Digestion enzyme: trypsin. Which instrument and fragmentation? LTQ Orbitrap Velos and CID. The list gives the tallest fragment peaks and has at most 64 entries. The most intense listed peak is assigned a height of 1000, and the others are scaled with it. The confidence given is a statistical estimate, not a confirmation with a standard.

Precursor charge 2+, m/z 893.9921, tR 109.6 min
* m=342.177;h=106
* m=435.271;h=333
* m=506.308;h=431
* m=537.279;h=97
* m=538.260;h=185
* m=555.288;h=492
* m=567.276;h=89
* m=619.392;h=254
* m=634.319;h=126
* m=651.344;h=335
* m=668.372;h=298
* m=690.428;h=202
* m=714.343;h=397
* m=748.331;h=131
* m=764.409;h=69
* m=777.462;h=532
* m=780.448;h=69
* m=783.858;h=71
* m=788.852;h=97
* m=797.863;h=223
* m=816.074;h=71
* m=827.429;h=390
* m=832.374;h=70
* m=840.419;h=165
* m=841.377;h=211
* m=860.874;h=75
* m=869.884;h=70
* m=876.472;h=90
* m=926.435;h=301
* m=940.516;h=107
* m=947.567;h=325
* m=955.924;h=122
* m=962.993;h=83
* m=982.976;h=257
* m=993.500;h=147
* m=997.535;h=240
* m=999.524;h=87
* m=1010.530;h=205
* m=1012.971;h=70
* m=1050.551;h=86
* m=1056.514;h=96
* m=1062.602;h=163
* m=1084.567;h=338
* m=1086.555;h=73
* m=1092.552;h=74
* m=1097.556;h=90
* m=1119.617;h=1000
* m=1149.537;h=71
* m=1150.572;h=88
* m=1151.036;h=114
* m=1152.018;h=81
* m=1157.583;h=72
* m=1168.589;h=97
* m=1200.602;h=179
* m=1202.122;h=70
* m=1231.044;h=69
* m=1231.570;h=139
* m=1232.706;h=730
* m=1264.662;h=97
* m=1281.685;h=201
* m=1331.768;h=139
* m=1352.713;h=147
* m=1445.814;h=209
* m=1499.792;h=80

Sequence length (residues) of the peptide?
Its length is 17 residues.

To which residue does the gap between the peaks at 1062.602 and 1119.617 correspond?
For a gap of 57.015, the match is glycine (G), with residue mass 57.021.

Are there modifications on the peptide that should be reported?
No.

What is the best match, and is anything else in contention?
NNLNVLGDGLSALAFLR [high]

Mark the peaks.
342.177 → b3
435.271 → y3
506.308 → y4
537.279 → b5-H2O
538.260 → b5-NH3
555.288 → b5
619.392 → y5
651.344 → b6-NH3
668.372 → b6
690.428 → y6
777.462 → y7
840.419 → b8
947.567 → y9
993.500 → b10-NH3
1010.530 → b10
1062.602 → y10
1097.556 → b11
1119.617 → y11
1150.572 → b12-H2O
1168.589 → b12
1232.706 → y12
1264.662 → b13-NH3
1281.685 → b13
1331.768 → y13
1352.713 → b14
1445.814 → y14
1499.792 → b15

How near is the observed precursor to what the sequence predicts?
We calculate m/z 893.9941, so the error is -2.3 ppm.

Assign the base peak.
The signal at m/z 1119.617 is annotated y11: the last 11 residues (GDGLSALAFLR), charge 1+.

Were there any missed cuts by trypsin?
Zero.

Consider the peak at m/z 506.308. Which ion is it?
m/z: 506.308 | Ion: y4 | Description: the last 4 residues (AFLR), charge 1+